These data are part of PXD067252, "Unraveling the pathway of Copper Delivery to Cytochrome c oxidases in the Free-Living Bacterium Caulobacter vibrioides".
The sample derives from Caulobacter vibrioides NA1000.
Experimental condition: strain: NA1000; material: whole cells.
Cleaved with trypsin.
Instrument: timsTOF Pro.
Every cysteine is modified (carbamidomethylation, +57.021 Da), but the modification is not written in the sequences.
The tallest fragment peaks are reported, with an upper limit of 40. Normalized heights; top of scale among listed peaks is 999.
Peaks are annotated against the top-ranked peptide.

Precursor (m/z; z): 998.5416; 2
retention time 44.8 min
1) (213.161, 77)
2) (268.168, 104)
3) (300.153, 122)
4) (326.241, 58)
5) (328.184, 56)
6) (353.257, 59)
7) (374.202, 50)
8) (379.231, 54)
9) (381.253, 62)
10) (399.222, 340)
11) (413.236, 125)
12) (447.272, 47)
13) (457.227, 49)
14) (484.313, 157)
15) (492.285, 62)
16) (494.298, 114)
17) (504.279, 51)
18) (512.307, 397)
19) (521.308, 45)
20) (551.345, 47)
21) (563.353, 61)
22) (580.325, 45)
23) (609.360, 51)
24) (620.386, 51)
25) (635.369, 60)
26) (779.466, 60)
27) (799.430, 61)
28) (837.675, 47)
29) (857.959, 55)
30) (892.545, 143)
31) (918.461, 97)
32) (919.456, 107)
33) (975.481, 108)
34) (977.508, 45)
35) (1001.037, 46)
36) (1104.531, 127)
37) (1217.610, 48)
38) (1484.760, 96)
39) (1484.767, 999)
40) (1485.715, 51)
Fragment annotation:
918.461  y10
975.481  y11
1104.531  y12
1217.610  y13
1484.767  y16
799.430  y17^2+
213.161  b2
399.222  b4
512.307  b5
609.360  b6
779.466  b8
892.545  b9
494.298  b5-H2O
484.313  a5
268.168  internal IPG
300.153  internal LAD
413.236  internal LADI
Likeliest peptide: VLADIPGLIEGASEGAGLGTR
Assignment confidence: high
Modifications: none
Molecular formula: C86H146N24O30
Calculated mass: 1995.0637 Da
Intensity explained: 71%
Bonds covered: 8 of 20
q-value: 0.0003
Source protein: GTPase Obg/CgtA (cgtA, B8GYI7)
Taxon: Caulobacter vibrioides
Measured neutral mass: 1995.069 Da
Specificity: one end was not made by the enzyme
Order taken from the database: V1-L2, A3-D4, G7-L8, A12-R21